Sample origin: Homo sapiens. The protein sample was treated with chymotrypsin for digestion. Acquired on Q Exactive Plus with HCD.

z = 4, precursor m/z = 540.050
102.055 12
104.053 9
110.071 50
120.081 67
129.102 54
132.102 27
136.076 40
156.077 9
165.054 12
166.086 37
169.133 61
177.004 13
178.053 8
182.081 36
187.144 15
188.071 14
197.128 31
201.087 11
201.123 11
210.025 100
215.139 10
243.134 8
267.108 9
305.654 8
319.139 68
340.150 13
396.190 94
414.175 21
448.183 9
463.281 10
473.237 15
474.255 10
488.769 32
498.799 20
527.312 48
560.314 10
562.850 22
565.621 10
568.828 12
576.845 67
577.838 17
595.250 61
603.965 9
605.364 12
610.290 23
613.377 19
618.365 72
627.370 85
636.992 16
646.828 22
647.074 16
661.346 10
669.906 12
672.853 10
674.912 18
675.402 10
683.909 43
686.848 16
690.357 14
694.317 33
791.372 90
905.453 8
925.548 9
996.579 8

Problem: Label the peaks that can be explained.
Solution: 182.081 = y1 +Y | 319.139 = y2 +H | 448.183 = y3 +E | 595.250 = y4 +F | 694.317 = y5 +V | 791.372 = y6 +P | 396.190 = y6++ | 925.548 = b8 | 463.281 = b8++ | 498.799 = b9++ +A | 527.312 = b10++ +G | 576.845 = b11++ +V | 627.370 = b12++ +T | 683.909 = b13++ +L | 618.365 = b12-H2O++ | 674.912 = b13-H2O++ | 675.402 = b13-NH3++ | 169.133 = internal PV-CO | 187.144 = internal TL-CO | 197.128 = internal PV | 201.123 = internal VT | 215.139 = internal TL | 267.108 = internal EH | 414.175 = internal FEH | 473.237 = internal PVFE | 102.055 = imm(E) | 110.071 = imm(H) | 120.081 = imm(F) | 136.076 = imm(Y)

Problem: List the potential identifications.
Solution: IRAKKDNVAGVTLPVFEHY (99%)

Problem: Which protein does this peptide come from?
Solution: V-type proton ATPase subunit D (ATP6V1D, Q9Y5K8), residues 94 to 112.

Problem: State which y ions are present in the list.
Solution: y1, y2, y3, y4, y5 and y6.